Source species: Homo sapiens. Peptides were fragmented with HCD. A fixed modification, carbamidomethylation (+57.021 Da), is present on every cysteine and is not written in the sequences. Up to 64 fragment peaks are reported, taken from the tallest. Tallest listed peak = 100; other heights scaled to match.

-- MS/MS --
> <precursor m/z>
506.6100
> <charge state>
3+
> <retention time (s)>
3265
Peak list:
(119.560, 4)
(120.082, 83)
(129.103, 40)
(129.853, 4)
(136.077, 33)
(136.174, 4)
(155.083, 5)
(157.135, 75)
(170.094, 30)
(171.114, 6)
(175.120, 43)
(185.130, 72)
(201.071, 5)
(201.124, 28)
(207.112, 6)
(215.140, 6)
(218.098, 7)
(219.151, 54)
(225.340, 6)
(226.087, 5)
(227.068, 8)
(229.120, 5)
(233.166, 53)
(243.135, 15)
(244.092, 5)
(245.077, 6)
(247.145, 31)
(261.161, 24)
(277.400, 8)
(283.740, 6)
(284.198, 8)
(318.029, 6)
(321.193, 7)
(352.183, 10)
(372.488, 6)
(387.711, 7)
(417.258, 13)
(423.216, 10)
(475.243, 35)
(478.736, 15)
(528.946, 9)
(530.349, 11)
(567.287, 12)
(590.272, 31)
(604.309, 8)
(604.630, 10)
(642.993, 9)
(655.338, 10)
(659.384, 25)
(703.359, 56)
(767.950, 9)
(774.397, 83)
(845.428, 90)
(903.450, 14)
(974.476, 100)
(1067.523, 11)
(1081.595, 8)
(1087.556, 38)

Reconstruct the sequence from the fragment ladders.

Since the precursor at m/z 506.6100 has charge 3+, its neutral mass is 1516.808 Da.

y ions in order from the C-terminus, measured from water plus a proton (19.018):
y1 175.120: +156.102 = R
y3 475.243: +300.123 = a gap consistent with H + Y, or N + W
y4 590.272: +115.029 = D
y5 703.359: +113.087 = L/I
y6 774.397: +71.038 = A
y7 845.428: +71.031 = A
y8 974.476: +129.048 = E
y9 1087.556: +113.080 = L/I
Gap from the last y ion to MH+: 430.26 = a gap of unknown composition

Beginning at a proton (1.007), read the b ions from the N-terminus:
b2 185.130: +184.123 = a gap consistent with A + L/I
b3 284.198: +99.068 = V

b 284.198 plus y 1087.556 differs from the neutral mass plus two protons by 147.07 = F

What the steps support is <gap 184.123>VFLEAALD<gap 300.123>R; they leave the rest open. Read L as L or I.

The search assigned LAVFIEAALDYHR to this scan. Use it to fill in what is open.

LA weighs 184.121, for the gap of 184.123.
YH weighs 300.122, for the gap of 300.123.
Calculated mass 1516.804 Da; observed 1516.808 Da.

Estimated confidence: 0.99
Annotated peaks: 974.48 = y8; 845.43 = y7; 120.08 = F immonium; 774.40 = y6; 157.14 = a2; 185.13 = b2; 703.36 = y5; 219.15 = int. VF-CO; 233.17 = int. FI-CO; 175.12 = y1; 1087.56 = y9; 475.24 = y3; 136.08 = Y immonium; 590.27 = y4; 247.15 = int. VF; 201.12 = int. LD-CO; 261.16 = int. FI; 478.74 = y8-H2O^2; 243.14 = int. IE; 352.18 = y5^2; 423.22 = y7^2; 284.20 = b3; 215.14 = int. IE-CO; 171.11 = int. AV; 229.12 = int. LD